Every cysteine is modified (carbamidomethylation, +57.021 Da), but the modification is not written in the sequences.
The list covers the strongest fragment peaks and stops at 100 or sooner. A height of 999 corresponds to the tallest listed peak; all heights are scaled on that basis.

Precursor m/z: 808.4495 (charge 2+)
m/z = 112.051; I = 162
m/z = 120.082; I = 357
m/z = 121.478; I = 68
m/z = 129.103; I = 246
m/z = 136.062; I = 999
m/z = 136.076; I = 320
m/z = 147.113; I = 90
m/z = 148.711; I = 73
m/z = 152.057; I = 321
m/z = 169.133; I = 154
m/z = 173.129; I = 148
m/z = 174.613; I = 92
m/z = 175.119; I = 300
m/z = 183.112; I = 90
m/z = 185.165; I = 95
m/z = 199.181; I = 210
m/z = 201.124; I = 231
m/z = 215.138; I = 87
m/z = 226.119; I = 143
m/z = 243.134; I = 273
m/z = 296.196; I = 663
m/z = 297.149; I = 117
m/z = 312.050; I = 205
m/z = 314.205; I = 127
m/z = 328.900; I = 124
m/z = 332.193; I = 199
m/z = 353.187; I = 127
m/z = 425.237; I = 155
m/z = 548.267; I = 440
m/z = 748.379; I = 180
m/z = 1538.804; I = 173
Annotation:
y1 +K: 147.11
y3 +NA: 332.19
y5 +SE: 548.27
y7 +SI: 748.38
b2 +LS: 201.12
b3 +L: 314.21
y1-H2O: 129.10
b2-H2O: 183.11
b3-H2O: 296.20
a2: 173.13
Interpretation: LSLIELAQSISENAK
Reliability: very likely, 90%
Modified residues: none; Molecular formula: C70H122N18O25; Share of listed intensity explained: 35%; Bonds covered: 6 of 14; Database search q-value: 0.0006; Observed mass: 1614.884 Da

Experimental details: Experimental condition: organism: Bacillus sp. enzyme=trypsin.